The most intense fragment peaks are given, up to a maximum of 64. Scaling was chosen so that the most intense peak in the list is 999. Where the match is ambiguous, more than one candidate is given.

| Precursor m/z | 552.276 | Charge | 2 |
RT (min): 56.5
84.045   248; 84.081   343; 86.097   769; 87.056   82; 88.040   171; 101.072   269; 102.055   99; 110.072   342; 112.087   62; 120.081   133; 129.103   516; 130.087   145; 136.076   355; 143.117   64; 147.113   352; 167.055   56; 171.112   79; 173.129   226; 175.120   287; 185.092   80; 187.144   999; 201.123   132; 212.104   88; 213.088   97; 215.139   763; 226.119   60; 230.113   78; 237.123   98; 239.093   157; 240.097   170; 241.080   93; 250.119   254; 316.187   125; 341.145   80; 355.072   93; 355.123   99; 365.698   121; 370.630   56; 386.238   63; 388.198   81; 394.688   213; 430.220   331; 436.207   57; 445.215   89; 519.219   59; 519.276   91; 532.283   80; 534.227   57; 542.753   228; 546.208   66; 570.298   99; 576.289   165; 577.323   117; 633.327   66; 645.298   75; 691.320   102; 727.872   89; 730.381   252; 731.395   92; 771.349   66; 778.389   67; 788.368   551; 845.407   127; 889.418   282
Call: TLTPDQW(+15.99)AR 60%; else something else 40%
Precursor neutral mass: 1102.537 Da
Fragment matches: 84.045 [immonium Q-NH3] | 86.097 [immonium L/I] | 88.040 [immonium D] | 101.072 [immonium Q] | 112.087 [immonium R-NH3] | 175.120 [y1] | 187.144 [a2] | 215.139 [b2] | 316.187 [b3] | 341.145 [int. PDQ] | 394.688 [y6^2+] | 430.220 [y3-H2O] | 436.207 [y7-H2O^2+] | 445.215 [y7^2+] | 576.289 [y4] | 691.320 [y5] | 771.349 [y6-NH3] | 788.368 [y6] | 889.418 [y7]

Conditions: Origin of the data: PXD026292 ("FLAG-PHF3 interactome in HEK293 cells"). Sample organism: Homo sapiens. Conditions of this sample: strain: HEK293T; material: cells (anti-FLAG immunoprecipitate); treatment: empty vector control; time: 48 h after transfection; extract: glycine eluate, trypsin digest. Enzymatic digestion was performed using trypsin. Fragment spectra were generated by HCD and measured on Q Exactive.